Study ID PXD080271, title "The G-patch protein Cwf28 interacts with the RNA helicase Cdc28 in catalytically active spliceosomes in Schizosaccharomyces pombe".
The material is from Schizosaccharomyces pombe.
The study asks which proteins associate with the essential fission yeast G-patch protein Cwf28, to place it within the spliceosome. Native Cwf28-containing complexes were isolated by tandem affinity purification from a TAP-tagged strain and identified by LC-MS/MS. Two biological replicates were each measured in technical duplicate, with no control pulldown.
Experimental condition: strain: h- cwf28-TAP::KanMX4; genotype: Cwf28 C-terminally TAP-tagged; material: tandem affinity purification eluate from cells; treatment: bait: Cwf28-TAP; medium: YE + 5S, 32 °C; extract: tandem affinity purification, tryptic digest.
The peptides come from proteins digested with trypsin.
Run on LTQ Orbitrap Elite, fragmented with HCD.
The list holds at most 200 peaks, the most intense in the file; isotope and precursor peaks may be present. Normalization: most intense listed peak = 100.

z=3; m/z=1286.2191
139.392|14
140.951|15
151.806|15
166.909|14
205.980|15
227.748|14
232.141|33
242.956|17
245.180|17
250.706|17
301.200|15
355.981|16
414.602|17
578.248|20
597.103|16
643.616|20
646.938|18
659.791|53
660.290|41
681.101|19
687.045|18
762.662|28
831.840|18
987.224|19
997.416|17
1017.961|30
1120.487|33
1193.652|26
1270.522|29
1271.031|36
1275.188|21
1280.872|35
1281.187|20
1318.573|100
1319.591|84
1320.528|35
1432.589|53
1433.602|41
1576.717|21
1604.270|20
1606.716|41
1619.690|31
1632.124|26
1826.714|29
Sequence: MGEMASSHGSTTATGSAGGFWGGLWNPNGNC(+57.02)VVC(+57.02)WGR [possible]
Measured neutral mass: 3855.635 Da
Peaks accounted for:
232.141	y2
578.248	y4
659.791	y11++
660.290	y11++ isotope
997.416	b21-H2O++
1318.573	y11